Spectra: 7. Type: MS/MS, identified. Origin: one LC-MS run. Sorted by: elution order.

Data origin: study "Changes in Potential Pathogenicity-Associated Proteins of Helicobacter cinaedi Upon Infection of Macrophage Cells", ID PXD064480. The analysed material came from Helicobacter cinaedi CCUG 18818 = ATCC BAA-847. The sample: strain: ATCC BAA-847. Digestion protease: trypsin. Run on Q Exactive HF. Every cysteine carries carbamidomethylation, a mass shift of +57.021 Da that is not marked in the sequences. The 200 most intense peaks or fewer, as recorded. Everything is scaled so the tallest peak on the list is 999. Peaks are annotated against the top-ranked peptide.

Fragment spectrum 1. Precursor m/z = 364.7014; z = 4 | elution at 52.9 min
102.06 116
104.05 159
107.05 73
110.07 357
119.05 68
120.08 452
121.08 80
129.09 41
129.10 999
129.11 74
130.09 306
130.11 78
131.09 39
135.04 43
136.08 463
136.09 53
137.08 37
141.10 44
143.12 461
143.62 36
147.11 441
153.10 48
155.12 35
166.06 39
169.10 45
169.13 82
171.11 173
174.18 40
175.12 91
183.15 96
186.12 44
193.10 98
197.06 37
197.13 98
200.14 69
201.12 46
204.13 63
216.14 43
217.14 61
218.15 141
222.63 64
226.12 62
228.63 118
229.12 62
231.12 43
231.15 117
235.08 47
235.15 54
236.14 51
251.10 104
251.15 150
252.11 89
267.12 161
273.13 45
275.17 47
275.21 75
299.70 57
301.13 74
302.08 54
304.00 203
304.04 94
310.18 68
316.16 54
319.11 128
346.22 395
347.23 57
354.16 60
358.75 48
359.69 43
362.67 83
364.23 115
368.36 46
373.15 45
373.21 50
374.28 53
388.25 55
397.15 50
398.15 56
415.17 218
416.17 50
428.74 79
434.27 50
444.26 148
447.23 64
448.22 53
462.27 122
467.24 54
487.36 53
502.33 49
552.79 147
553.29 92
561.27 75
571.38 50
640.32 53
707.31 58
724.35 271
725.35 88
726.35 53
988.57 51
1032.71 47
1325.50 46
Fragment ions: y1+ +K (147.11), y2+ +Y (310.18), y3+ +H (447.23), y4+ +N (561.27), y5+ +Y (724.35), y5++ (362.67), b4+ (462.27), y1-H2O+ (129.10), y1-NH3+ (130.09), y5-NH3+ (707.31), y5-NH3++ (354.16), b4-H2O+ (444.26), b4-H2O++ (222.63), a4+ (434.27), int YNH (415.17), int AVYN (448.22), immonium H (110.07), immonium F (120.08), immonium Y (136.08), immonium F M+1 (121.08), y1-H2O+ M+1 (130.11), y1-NH3+ M+1 (131.09), immonium Y M+1 (137.08), int YNH M+1 (416.17), y5+ M+1 (725.35), y5+ M+2 (726.35)
Best hit: KVFSVAVYNHYK picked at isotope +1
ID confidence: confident

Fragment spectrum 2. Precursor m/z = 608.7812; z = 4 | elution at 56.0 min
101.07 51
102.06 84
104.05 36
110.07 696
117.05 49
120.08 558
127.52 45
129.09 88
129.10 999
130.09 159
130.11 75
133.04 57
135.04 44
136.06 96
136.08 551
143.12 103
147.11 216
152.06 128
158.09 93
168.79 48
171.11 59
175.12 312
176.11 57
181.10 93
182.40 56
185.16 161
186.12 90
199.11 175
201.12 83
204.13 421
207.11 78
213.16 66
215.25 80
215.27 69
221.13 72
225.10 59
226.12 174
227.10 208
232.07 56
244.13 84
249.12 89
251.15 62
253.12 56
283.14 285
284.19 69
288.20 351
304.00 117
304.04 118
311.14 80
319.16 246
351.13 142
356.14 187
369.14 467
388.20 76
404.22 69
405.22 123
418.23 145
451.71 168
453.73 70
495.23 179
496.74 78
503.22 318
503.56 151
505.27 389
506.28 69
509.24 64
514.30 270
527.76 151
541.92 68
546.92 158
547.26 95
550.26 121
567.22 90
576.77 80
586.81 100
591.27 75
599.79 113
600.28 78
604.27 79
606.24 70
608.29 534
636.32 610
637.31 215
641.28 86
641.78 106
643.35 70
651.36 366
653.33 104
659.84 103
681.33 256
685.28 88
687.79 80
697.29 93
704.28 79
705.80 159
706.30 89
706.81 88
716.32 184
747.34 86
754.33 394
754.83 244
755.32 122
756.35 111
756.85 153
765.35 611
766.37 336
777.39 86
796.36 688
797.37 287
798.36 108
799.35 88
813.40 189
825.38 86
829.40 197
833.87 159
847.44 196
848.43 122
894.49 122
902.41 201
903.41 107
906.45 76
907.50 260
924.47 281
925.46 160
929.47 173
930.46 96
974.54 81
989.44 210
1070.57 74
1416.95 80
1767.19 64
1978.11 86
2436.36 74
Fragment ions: y1+ +R (175.12), y3+ +QT (404.22), y4+ +T (505.27), y5+ +M (636.32), y6+ +E (765.35), y7+ +H (902.41), y7++ (451.71), y8+ +S (989.44), y8++ (495.23), y9++ +Y (576.77), y10++ +E (641.28), y11++ +E (705.80), y12++ +P (754.33), y12+++ (503.22), b2+ +FT (249.12), b3+ +R (405.22), b5+ +FE (681.33), b6+ +D (796.36), b7+ +K (924.47), b13++ (833.87), y1-NH3+ (158.09), y4-H2O++ (244.13), y6-H2O+ (747.34), y11-NH3++ (697.29), b3-NH3+ (388.20), b7-H2O+ (906.45), b7-H2O++ (453.73), b12-H2O++ (756.35), b12-NH3++ (756.85), a2+ (221.13), parent-NH3++++ (604.27), int PE-CO (199.11), int SH (225.10), int PE (227.10), int PEE (356.14), int PEEYS (606.24), immonium Q (101.07), immonium E (102.06), immonium M (104.05), immonium H (110.07), immonium F (120.08), immonium Y (136.08), y12+++ M+1 (503.56), y4+ M+1 (506.28), y5+ M+1 (637.31), y10++ M+1 (641.78), y11++ M+1 (706.30), y11++ M+2 (706.81), y12++ M+1 (754.83), b6+ M+1 (797.37), y7+ M+1 (903.41)
Best hit: FTRFEDKPEEYSHEMTQTR picked at isotope +1
ID confidence: confident

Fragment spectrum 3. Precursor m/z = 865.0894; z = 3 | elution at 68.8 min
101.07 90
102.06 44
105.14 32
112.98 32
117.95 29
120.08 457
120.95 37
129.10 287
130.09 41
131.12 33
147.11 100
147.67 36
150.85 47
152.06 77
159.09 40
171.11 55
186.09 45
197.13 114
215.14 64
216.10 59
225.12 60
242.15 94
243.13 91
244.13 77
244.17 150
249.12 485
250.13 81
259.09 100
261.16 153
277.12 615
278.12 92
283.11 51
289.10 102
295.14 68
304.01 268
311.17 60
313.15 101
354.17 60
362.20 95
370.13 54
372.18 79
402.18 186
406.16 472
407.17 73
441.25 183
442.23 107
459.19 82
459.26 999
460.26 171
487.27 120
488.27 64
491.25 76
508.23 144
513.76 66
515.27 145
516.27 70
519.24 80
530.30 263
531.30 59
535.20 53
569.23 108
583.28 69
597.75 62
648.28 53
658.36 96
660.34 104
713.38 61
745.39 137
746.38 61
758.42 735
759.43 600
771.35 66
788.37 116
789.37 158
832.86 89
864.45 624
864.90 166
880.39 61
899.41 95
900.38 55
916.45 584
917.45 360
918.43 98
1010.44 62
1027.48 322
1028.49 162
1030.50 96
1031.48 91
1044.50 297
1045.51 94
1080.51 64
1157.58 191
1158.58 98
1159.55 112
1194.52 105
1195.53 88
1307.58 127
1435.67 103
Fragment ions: y1+ +K (147.11), y2+ +N (261.16), y3+ +T (362.20), y4+ +P (459.26), y5+ +A (530.30), y6+ +Q (658.36), y7+ +S (745.39), y9+ +GN (916.45), y10+ +Q (1044.50), y11+ +I (1157.58), b2+ +FE (277.12), b3+ +E (406.16), b4+ +I (519.24), b5+ +E (648.28), b10+ (1194.52), b10++ (597.75), b11+ +L (1307.58), b12+ +Q (1435.67), y1-H2O+ (129.10), y1-NH3+ (130.09), y2-NH3+ (244.13), y4-H2O+ (441.25), y4-NH3+ (442.23), y9-NH3+ (899.41), y10-NH3+ (1027.48), y10-H2O++ (513.76), a2+ (249.12), a4+ (491.25), int EI-CO (215.14), int SQ (216.10), int EI-H2O (225.12), int LQ (242.15), int EI (243.13), int EE (259.09), int PTN-H2O (295.14), int PTN (313.15), immonium Q (101.07), immonium E (102.06), immonium F (120.08), a2+ M+1 (250.13), b2+ M+1 (278.12), b3+ M+1 (407.17), y4+ M+1 (460.26), y5+ M+1 (531.30), y9+ M+1 (917.45), y10-NH3+ M+1 (1028.49), y10+ M+1 (1045.51), y11+ M+1 (1158.58), b10+ M+1 (1195.53)
Best hit: FEEIESTKDDLQIQGNSQAPTNK picked at isotope +1
ID confidence: confident

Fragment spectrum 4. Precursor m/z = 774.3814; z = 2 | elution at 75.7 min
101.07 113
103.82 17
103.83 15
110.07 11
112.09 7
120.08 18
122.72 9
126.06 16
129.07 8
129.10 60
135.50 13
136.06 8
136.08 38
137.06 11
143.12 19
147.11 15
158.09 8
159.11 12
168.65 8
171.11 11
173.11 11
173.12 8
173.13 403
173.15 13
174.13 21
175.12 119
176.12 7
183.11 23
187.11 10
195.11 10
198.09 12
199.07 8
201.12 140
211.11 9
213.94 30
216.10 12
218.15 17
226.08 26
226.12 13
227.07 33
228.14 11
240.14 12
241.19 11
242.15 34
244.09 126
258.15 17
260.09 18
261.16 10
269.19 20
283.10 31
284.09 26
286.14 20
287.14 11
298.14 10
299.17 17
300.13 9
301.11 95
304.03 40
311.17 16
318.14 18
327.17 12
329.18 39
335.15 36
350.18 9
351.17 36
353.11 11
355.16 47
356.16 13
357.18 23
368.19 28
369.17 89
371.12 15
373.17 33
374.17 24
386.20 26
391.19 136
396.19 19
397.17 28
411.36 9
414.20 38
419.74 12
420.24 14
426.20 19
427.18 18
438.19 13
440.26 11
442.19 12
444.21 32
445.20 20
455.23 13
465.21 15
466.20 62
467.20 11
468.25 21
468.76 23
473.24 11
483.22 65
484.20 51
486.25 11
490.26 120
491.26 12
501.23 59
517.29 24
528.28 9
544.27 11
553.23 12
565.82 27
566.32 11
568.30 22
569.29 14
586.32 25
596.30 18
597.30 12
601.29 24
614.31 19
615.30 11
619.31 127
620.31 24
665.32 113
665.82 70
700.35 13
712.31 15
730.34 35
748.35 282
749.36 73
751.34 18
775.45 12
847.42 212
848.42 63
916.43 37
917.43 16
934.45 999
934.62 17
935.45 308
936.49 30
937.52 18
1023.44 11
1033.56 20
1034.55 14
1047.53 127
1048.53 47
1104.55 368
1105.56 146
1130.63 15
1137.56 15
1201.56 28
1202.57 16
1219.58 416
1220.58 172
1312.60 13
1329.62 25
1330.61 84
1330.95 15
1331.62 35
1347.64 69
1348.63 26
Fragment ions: y1+ +R (175.12), y3+ +SE (391.19), y4+ +V (490.26), y5+ +E (619.31), y6+ +E (748.35), y7+ +V (847.42), y8+ +S (934.45), y9+ +I (1047.53), y10+ +G (1104.55), y11+ +N[+0.9840] (1219.58), y12+ +Q (1347.64), b2+ +SL (201.12), b3+ +Q (329.18), b4+ +N[+0.9840] (444.21), b5+ +G (501.23), b6+ +I (614.31), y1-NH3+ (158.09), y2-NH3+ (287.14), y3-NH3+ (374.17), y4-NH3+ (473.24), y5-H2O+ (601.29), y6-H2O+ (730.34), y8-H2O+ (916.43), y11-H2O+ (1201.56), y12-H2O+ (1329.62), y12-NH3+ (1330.61), y12-H2O++ (665.32), b2-H2O+ (183.11), b3-H2O+ (311.17), b4-H2O+ (426.20), b4-NH3+ (427.18), b5-H2O+ (483.22), b5-NH3+ (484.20), b6-H2O+ (596.30), a2+ (173.13), a6+ (586.32), int GI-CO (143.12), int SV-CO (159.11), int GI (171.11), int SV (187.11), int QN[+0.9840]-CO (216.10), int GIS-H2O (240.14), int LQ (242.15), int QN[+0.9840] (244.09), int GIS (258.15), int N[+0.9840]GI (286.14), int QN[+0.9840]G (301.11), int LQN[+0.9840] (357.18), int N[+0.9840]GIS (373.17), int LQN[+0.9840]G (414.20), int SVEE (445.20), immonium Q (101.07), immonium R-NH3 (112.09), a2+ M+1 (174.13), y1+ M+1 (176.12), y5+ M+1 (620.31), y12-H2O++ M+1 (665.82), y6+ M+1 (749.36), y7+ M+1 (848.42), y8-H2O+ M+1 (917.43), y8+ M+1 (935.45), y9+ M+1 (1048.53), y10+ M+1 (1105.56), y11-H2O+ M+1 (1202.57), y11+ M+1 (1220.58), y12-NH3+ M+1 (1331.62)
Best hit: SLQN[+0.9840]GISVEEVSER
ID confidence: confident

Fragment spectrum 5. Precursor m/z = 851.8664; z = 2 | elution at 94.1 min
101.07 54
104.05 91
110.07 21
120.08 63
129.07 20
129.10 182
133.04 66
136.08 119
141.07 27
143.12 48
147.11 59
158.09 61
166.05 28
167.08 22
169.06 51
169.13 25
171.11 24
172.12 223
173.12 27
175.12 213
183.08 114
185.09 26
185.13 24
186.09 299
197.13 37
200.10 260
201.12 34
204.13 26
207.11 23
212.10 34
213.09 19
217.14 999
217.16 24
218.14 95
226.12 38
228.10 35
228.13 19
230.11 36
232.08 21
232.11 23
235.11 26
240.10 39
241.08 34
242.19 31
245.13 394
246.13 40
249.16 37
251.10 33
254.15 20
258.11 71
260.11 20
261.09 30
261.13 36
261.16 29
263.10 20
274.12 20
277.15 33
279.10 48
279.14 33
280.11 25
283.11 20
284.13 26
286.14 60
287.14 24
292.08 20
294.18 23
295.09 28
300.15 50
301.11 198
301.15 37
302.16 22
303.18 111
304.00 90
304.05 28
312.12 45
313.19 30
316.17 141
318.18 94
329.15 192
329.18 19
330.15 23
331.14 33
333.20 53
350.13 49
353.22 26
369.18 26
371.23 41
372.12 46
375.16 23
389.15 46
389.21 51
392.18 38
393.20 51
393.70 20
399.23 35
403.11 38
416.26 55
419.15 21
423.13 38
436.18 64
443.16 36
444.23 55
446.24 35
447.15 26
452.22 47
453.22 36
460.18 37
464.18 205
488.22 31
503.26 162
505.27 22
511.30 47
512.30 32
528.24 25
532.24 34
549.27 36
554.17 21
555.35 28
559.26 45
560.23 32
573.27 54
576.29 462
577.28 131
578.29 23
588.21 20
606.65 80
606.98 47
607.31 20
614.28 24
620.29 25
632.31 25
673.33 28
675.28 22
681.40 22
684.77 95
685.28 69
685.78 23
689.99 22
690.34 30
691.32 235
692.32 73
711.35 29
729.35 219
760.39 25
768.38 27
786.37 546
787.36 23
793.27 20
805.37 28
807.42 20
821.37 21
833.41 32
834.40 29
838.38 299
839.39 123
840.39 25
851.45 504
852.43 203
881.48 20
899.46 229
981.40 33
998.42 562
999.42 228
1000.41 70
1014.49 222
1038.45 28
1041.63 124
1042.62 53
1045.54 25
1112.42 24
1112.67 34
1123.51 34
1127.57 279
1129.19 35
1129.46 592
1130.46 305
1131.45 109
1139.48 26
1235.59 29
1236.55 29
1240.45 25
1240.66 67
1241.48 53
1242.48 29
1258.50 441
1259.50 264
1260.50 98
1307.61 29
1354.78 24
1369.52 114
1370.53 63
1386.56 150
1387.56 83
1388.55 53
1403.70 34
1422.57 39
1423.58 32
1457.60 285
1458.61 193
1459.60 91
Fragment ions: y1+ +R (175.12), y2+ +Q (303.18), y3+ +L (416.26), y4+ +C (576.29), y5+ +D (691.32), y6+ +F (838.38), y7+ +C (998.42), y8+ +M (1129.46), y9+ +E (1258.50), y10+ +Q (1386.56), y11+ +A (1457.60), b2+ +MI (245.13), b3+ +A (316.17), b4+ +Q (444.23), b5+ +E (573.27), y1-NH3+ (158.09), y7-NH3+ (981.40), y8-NH3+ (1112.42), y9-NH3+ (1241.48), y10-NH3+ (1369.52), y10-H2O++ (684.77), a2+ (217.14), int IA (185.13), int AQ (200.10), int QE-CO (230.11), int FD-CO (235.11), int QE-H2O (240.10), int QE (258.11), int EM (261.09), int FD (263.10), int CL (274.12), int MC (292.08), int IAQ (313.19), int AQE (329.15), int QEM (389.15), int CFD (423.13), int AQEM (460.18), int MCFD (554.17), immonium Q (101.07), immonium M (104.05), immonium F (120.08), immonium C(cam) (133.04), a2+ M+1 (218.14), b2+ M+1 (246.13), int AQE M+1 (330.15), y10-H2O++ M+1 (685.28), y10-H2O++ M+2 (685.78), y5+ M+1 (692.32), y6+ M+1 (839.39), y7+ M+1 (999.42), y7+ M+2 (1000.41), y8+ M+1 (1130.46), y8+ M+2 (1131.45), y9-NH3+ M+1 (1242.48), y9+ M+1 (1259.50), y9+ M+2 (1260.50), y10-NH3+ M+1 (1370.53), y10+ M+1 (1387.56), y11+ M+1 (1458.61), y11+ M+2 (1459.60)
Best hit: MIAQEMCFDCLQR picked at isotope +1
ID confidence: confident

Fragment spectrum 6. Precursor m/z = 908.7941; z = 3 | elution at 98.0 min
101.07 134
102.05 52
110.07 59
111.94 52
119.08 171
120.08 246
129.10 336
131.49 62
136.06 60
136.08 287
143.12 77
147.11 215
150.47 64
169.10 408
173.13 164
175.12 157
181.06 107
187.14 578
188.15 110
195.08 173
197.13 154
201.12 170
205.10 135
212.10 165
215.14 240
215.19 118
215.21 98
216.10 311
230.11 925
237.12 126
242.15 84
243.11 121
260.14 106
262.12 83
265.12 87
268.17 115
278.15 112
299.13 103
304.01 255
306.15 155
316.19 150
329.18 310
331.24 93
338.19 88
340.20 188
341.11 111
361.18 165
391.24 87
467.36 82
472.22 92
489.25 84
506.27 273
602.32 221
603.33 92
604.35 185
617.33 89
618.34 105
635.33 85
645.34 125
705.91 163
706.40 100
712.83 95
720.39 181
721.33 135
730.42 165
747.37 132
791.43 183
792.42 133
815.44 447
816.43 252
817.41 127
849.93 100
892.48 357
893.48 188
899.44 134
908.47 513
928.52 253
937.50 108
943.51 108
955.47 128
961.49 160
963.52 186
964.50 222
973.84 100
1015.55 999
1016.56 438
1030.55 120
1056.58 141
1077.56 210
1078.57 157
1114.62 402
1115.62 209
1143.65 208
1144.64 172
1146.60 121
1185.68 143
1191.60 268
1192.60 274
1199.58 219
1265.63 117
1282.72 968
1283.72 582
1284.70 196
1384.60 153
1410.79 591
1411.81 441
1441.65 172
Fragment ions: y1+ +R (175.12), y3+ +GE (361.18), y4+ +Q (489.25), y5+ +L (602.32), y7+ +NV (815.44), y8+ +I (928.52), y9+ +S (1015.55), y10+ +V (1114.62), y11+ +A (1185.68), y12+ +P (1282.72), y13+ +Q (1410.79), b5+ (604.35), b7+ +ST (792.42), b10+ +YED (1199.58), b12+ +NQ (1441.65), b12++ (721.33), y4-NH3+ (472.22), b3-H2O+ (340.20), b8-H2O+ (937.50), b12-NH3++ (712.83), int PAV (268.17), int TQV (329.18), immonium Q (101.07), immonium E (102.05), immonium F (120.08), immonium Y (136.08), y9+ M+1 (1016.56), y10+ M+1 (1115.62), y12+ M+1 (1283.72)
Best hit: KTQVFSTYEDNQPAVSINVLQGER picked at isotope +1
ID confidence: confident

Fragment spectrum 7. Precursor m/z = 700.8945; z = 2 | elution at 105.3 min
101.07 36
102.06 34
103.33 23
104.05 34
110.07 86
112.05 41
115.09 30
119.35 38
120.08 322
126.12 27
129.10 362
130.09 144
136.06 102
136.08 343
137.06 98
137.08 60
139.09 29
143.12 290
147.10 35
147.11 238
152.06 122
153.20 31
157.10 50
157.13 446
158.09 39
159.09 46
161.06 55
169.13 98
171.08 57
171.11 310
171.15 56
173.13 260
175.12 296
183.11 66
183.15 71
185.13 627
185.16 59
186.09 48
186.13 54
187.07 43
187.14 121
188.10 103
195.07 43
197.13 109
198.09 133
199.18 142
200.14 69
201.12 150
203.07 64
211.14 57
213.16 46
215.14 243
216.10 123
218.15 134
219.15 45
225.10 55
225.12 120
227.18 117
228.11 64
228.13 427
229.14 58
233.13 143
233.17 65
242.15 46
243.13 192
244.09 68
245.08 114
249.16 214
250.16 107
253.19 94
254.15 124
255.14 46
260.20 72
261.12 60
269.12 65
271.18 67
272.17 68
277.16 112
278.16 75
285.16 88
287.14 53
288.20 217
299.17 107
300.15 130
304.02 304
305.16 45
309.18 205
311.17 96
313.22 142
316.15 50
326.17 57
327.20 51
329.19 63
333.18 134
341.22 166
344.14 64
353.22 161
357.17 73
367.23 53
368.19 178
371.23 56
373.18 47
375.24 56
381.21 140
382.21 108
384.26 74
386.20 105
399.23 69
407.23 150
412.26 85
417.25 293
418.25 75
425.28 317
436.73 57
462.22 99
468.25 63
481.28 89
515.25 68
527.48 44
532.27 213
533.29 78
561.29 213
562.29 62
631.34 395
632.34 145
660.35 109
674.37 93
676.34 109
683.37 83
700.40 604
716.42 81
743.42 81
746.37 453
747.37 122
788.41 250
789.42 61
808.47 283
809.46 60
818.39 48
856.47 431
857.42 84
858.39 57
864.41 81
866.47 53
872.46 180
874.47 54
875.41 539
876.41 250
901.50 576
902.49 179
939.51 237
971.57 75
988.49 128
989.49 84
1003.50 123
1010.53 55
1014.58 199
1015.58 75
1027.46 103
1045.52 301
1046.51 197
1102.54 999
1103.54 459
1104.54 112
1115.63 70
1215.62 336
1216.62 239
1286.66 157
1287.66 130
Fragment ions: y1+ +K (147.11), y2+ +A (218.15), y3+ +D (333.18), y4+ +E (462.22), y5+ +V (561.29), y6+ +I (674.37), y7+ +N (788.41), y8+ +I (901.50), y9+ +I (1014.58), y10+ +T (1115.63), b2+ +VA (171.11), b3+ +N (285.16), b4+ +T (386.20), y1-H2O+ (129.10), y1-NH3+ (130.09), y2-H2O+ (200.14), y2-NH3+ (201.12), y3-NH3+ (316.15), b4-H2O+ (368.19), b5-H2O+ (481.28), a2+ (143.12), immonium E (102.06), y2+ M+1 (219.15), y5+ M+1 (562.29), y7+ M+1 (789.42), y9+ M+1 (1015.58)
Best hit: VANTIINIVEDAK picked at isotope +1
ID confidence: confident